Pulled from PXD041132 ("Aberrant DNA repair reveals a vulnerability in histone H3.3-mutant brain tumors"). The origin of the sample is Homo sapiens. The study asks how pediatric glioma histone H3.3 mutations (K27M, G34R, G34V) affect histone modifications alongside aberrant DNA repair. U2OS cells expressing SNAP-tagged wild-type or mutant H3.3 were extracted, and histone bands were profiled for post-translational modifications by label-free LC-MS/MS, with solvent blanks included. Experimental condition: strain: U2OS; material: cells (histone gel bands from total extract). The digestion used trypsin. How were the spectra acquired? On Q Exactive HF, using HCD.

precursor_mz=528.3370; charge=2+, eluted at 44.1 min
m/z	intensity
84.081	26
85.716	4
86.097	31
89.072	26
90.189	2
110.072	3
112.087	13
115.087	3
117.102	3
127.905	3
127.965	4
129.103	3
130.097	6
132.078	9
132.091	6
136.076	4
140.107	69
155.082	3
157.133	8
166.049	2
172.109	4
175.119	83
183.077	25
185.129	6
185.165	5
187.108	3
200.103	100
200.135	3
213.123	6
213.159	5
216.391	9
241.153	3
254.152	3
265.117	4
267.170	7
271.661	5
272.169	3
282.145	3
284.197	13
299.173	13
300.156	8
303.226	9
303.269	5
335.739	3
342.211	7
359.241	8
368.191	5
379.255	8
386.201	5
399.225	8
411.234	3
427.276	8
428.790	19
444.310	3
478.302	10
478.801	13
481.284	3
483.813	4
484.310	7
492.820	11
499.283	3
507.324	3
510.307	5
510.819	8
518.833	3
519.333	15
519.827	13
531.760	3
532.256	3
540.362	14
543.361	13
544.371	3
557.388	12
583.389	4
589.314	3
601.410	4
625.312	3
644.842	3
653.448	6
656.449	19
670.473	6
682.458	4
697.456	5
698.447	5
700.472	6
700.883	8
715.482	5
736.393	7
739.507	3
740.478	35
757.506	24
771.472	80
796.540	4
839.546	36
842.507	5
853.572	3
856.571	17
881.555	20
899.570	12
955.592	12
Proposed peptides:
- AQVSLLIRR - almost certain
Formula: C46H86N16O12
Precursor mass error: -1.6 ppm
Intensity explained: 50%
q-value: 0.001
Protein: Prohibitin-2 (PHB2, Q99623)
Organism: Homo sapiens
Observed mass: 1054.659 Da
Annotation:
- b2, 200.103
- y1, 175.119
- y7-NH3, 839.546
- y6-NH3, 740.478
- immonium L/I, 86.097
- b2-NH3, 183.077
- y6, 757.506
- b8, 881.555
- y7^2, 428.790
- y7, 856.571
- p-H2O^2, 519.333
- y4-NH3, 540.362
- p-NH3^2, 519.827
- immonium R-NH3, 112.087
- b3, 299.173
- y4, 557.388
- y8^2, 492.820
- y6^2, 379.255
- y3-NH3, 427.276
- y8-NH3^2, 484.310
- y5, 670.473
- y5-NH3, 653.448
- b4, 386.201
- b4-H2O, 368.191
- a2, 172.109
- y8-H2O^2, 483.813
- int VS, 187.108
- y3, 444.310
- b5, 499.283
- y5^2, 335.739
- b3-NH3, 282.145